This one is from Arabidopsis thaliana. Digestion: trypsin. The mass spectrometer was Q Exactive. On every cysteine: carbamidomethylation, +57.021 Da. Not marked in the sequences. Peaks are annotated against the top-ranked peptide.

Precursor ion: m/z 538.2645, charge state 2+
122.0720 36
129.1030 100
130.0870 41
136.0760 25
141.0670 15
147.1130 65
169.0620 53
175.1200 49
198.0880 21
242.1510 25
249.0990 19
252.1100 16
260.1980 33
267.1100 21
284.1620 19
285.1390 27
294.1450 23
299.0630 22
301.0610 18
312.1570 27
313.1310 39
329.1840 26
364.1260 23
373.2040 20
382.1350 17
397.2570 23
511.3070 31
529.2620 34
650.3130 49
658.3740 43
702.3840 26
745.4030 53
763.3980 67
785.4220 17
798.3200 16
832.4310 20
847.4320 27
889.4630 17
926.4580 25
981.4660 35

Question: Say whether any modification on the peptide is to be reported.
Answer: Modifications to report: none.

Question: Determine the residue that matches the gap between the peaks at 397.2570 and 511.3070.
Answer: Taking the difference yields 114.0500, in agreement with asparagine (N), residue mass 114.0429.

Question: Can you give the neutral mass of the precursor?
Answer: Take the m/z, subtract 1.00728, multiply what remains by 2, and you get 1074.514 Da.

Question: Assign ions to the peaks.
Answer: 147.1130 -> y1, 260.1980 -> y2, 397.2570 -> y3, 511.3070 -> y4, 658.3740 -> y5, 745.4030 -> y6, 373.2040 -> y6 2+, 832.4310 -> y7, 889.4630 -> y8, 129.1030 -> y1-H2O, 130.0870 -> y1-NH3, 169.0620 -> b2-H2O, 798.3200 -> b8-H2O, 529.2620 -> prec-H2O 2+

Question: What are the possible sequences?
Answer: EGGSSFNHLK, 0.99

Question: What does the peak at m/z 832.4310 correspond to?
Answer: The signal at m/z 832.4310 corresponds to y7, namely the last 7 residues (SSFNHLK), charge 1+.